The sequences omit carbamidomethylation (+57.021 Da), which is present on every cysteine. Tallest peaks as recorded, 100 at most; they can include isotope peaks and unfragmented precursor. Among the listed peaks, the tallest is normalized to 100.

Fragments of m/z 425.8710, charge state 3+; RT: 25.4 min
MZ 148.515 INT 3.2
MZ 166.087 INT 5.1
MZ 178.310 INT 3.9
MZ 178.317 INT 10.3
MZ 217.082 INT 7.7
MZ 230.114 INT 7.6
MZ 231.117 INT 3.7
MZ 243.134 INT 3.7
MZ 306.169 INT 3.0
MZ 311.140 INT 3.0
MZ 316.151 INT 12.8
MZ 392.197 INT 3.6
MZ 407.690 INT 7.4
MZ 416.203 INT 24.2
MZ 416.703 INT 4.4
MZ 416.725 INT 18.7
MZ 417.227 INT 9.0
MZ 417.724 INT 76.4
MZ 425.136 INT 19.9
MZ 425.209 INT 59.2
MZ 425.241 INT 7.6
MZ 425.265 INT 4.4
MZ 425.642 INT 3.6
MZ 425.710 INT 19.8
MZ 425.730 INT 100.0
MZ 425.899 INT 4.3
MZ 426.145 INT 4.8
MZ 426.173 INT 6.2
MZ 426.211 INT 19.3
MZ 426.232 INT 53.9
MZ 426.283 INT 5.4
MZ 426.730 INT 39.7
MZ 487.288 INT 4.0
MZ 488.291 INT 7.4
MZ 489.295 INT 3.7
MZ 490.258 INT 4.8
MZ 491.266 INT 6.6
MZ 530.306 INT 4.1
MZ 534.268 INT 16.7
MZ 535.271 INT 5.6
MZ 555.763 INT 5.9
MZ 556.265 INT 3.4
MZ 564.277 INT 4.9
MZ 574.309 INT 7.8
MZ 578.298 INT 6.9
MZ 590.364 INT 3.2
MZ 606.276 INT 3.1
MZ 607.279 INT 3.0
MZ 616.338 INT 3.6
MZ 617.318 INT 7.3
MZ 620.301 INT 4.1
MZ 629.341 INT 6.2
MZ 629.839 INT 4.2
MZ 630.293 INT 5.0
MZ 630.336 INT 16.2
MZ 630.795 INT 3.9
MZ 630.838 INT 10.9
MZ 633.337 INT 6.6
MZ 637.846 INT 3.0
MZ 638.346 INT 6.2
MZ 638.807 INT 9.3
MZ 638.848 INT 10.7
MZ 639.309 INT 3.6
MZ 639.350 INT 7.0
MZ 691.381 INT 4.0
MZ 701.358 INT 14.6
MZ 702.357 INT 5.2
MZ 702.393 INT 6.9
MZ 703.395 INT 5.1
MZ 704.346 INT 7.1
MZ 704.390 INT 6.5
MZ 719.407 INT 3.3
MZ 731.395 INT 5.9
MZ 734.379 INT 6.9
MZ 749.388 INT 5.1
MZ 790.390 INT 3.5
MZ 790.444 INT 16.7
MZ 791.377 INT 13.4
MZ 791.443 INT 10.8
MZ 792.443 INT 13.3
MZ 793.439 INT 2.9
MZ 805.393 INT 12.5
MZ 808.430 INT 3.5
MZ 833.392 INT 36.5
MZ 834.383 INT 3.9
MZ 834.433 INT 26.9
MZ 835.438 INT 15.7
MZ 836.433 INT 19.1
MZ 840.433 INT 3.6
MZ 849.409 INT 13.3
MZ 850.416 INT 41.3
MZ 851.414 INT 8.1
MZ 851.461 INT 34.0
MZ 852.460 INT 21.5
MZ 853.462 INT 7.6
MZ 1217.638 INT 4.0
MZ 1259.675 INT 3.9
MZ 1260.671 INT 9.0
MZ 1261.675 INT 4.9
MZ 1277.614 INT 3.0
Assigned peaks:
ion	m/z
y1	166.087
b10++	555.763
c7	840.433
c10++	564.277
b7-H2O	805.393
b10++ M+1	556.265
Match: ERGHTEIDTAF
Conf.: 65%
Lower-ranked matches: ERGHTELDTAF (confidence 25%)
Mass alone cannot separate the I and L versions.
Measured neutral mass: 1274.591 Da

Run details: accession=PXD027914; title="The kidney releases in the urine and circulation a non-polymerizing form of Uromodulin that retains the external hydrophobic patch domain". This sample is of Homo sapiens origin. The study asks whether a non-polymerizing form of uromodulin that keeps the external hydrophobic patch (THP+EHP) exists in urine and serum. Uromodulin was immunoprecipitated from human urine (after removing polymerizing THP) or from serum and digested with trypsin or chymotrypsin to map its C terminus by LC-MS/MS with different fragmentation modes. Peptides were generated by digestion with chymotrypsin. Peptide fragmentation: EThcD.